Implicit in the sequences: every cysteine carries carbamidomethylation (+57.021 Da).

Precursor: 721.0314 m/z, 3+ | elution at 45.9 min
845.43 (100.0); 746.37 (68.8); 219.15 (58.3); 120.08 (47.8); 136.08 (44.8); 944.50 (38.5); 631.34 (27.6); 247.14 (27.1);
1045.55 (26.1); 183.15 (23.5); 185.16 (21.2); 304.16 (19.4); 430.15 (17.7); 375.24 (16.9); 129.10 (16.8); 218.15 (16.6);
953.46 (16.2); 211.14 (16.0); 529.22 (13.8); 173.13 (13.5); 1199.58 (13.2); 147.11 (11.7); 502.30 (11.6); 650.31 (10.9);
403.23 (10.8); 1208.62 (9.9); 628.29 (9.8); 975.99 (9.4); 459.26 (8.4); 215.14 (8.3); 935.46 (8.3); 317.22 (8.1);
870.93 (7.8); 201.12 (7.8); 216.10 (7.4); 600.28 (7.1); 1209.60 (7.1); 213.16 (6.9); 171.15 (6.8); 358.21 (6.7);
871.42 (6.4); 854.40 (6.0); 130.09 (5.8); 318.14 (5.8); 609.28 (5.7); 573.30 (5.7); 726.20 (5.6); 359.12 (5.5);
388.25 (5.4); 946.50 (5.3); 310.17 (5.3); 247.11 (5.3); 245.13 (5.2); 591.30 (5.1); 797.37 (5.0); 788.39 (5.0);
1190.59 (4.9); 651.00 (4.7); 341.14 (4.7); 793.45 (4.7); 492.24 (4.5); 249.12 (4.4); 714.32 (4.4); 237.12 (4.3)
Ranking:
1. FVGVSTFSQYTVVDENAVAK [secure, 99%]
PTMs: none
Chemical formula: C98H149N23O32
Calculated mass: 2160.0739 Da
Error: -0.7 ppm
Protein match: Alcohol dehydrogenase 1C (ADH1C, P00326)
Residues: 141-160
Organism: Homo sapiens
Observed mass: 2160.072 Da
Residues whose order the peaks leave open: F1-V2, S5-T6, F7-Q9
Ions assigned: [(120.08, "immonium F"), (129.10, "y1-H2O"), (130.09, "y1-NH3"), (136.08, "immonium Y"), (147.11, "y1"), (201.12, "y2-NH3"), (216.10, "int SQ"), (218.15, "y2"), (219.15, "a2"), (247.14, "b2"), (249.12, "int TF"), (304.16, "b3"), (317.22, "y3"), (359.12, "int DEN"), (375.24, "a4"), (388.25, "y4"), (403.23, "b4"), (430.15, "int DENA"), (492.24, "int QYTV"), (502.30, "y5"), (573.30, "b6-H2O"), (591.30, "b6"), (631.34, "y6"), (746.37, "y7"), (845.43, "y8"), (870.93, "y16-H2O 2+"), (871.42, "y16-NH3 2+"), (935.46, "b9-H2O"), (944.50, "y9"), (953.46, "b9"), (1045.55, "y10"), (1190.59, "y11-H2O"), (1199.58, "b11-H2O"), (1208.62, "y11")]

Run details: Organism of origin: Homo sapiens. Fragmentation technique: HCD.